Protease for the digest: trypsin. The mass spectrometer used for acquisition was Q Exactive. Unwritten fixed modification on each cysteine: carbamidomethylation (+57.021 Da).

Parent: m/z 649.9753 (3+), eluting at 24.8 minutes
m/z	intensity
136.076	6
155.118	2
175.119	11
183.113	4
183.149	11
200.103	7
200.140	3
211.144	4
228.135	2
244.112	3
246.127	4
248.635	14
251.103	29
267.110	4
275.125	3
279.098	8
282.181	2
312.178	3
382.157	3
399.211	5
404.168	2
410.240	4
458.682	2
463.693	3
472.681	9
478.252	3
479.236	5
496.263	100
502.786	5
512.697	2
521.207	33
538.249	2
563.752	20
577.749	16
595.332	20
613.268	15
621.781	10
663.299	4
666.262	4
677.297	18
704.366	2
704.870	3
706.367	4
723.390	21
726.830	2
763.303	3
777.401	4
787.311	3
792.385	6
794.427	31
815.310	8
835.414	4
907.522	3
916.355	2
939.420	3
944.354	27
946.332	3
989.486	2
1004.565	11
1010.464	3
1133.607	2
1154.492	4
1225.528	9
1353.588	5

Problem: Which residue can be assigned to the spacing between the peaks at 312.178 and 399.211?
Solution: Gap: 87.033 | Match: serine (S) | Residue mass: 87.032

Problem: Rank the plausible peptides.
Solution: DYFDHHEPIAQVPSHR (very high, 99%)

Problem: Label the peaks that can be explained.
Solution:
- y1, 175.12
- y2, 312.18
- y3, 399.21
- y4, 496.26
- y4^2, 248.64
- y5, 595.33
- y6, 723.39
- y7, 794.43
- y9, 1004.57
- y9^2, 502.79
- y10, 1133.61
- y12^2, 704.37
- y14^2, 835.41
- b2, 279.10
- b6, 815.31
- b7, 944.35
- b7^2, 472.68
- b8^2, 521.21
- b9, 1154.49
- b9^2, 577.75
- b10, 1225.53
- b10^2, 613.27
- b11, 1353.59
- b11^2, 677.30
- b12^2, 726.83
- y4-H2O, 478.25
- y4-NH3, 479.24
- y6-NH3, 706.37
- y7-NH3, 777.40
- a2, 251.10
- a6, 787.31
- a7, 916.36
- internal-PI-CO, 183.15
- internal-AQ, 200.10
- internal-QV-CO, 200.14
- internal-PI, 211.14
- internal-QV, 228.14
- internal-HE, 267.11
- internal-HH, 275.13
- internal-PIA, 282.18
- internal-HHE, 404.17
- internal-PIAQ, 410.24
- imm(Y), 136.08
- y12^2+i, 704.87

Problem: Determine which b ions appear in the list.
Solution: b2, b6, b7, b8, b9, b10, b11 and b12.

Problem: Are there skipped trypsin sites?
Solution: Zero missed sites.